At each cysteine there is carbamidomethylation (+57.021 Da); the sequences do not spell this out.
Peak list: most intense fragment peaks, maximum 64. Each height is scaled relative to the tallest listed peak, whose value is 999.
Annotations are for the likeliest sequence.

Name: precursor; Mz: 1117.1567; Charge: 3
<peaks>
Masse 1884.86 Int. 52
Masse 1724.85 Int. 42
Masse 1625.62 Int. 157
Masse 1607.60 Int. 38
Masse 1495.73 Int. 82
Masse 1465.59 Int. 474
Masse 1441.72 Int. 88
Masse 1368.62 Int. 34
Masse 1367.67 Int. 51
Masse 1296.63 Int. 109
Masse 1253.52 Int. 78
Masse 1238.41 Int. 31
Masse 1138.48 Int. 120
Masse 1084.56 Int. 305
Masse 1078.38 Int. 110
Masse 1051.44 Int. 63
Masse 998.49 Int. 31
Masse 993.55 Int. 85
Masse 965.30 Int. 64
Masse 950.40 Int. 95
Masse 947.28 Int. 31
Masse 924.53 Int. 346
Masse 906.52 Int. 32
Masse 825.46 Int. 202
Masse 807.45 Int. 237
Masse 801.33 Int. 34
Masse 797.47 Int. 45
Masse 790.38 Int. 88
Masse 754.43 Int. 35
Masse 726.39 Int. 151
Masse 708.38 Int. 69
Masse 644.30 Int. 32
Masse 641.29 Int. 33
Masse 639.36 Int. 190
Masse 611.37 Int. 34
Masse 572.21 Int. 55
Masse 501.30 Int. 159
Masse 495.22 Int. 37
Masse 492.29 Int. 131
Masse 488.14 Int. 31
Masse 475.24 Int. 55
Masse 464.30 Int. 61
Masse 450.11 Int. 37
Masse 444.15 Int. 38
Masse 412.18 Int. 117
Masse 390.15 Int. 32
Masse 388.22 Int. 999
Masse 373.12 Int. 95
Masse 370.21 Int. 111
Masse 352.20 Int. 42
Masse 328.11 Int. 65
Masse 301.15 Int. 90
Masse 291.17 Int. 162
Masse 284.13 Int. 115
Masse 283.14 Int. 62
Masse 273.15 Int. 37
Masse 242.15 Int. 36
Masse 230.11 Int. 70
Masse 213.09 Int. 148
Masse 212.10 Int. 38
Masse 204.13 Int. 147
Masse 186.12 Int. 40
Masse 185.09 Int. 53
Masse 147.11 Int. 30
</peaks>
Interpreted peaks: 147.11: y1; 204.13: y2; 291.17: y3; 388.22: y4; 501.30: y5; 790.38: y7; 950.40: y8; 1051.44: y9; 1138.48: y10; 1253.52: y11; 1465.59: y13; 1625.62: y14; 242.15: b3; 492.29: b5; 639.36: b6; 726.39: b7; 825.46: b8; 924.53: b9; 1084.56: b10; 1296.63: b12; 1367.67: b13; 1495.73: b14; 1724.85: b16; 1884.86: b17; 186.12: y2-H2O; 273.15: y3-H2O; 370.21: y4-H2O; 1607.60: y14-H2O; 708.38: b7-H2O; 807.45: b8-H2O; 906.52: b9-H2O; 464.30: a5; 611.37: a6; 797.47: a8; 185.09: int. PS; 212.10: int. QT-H2O; 213.09: int. PD; 230.11: int. QT; 283.14: int. AQT-H2O; 284.13: int. PDA; 301.15: int. AQT; 328.11: int. PDD; 373.12: int. CPD; 390.15: int. TQC; 412.18: int. PDAQ; 444.15: int. CPDA; 450.11: int. CCE; 488.14: int. CPDD; 641.29: int. PDAQTQ
Possible sequences:
1. AVALHFSVVCPDAQTQCPDDSTCCELPSGK [high, 99%]
Mods: only the fixed ones | Calculated mass: 3348.4519 Da | Precursor mass error: -1.1 ppm | Share of listed intensity explained: 89% | Bond coverage: 22 of 29 | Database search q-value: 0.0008 | Source protein: Progranulin (Grn, A0A8C2QF35) | Protein's organism: Cricetulus griseus | Order not fixed by the main ion series: A1-A3, L4-H5, P11-D12, T15-Q16, P18-D19, C24-E25

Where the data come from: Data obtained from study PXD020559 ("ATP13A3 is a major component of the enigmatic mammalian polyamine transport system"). Source species: Cricetulus griseus. The study asks why mutant Chinese hamster ovary cells (CHO-MG) take up less polyamine and resist the polyamine synthesis inhibitor MGBG. Label-free membrane proteomics compared four biological replicates each of wild-type CHO and CHO-MG cells, alongside genome sequencing and knockdown or complementation of ATP13A3. The protease used was trypsin. MS instrument: Q Exactive HF. These are deconvoluted peaks, so an ion of higher charge, the precursor included, can appear at its 1+ m/z.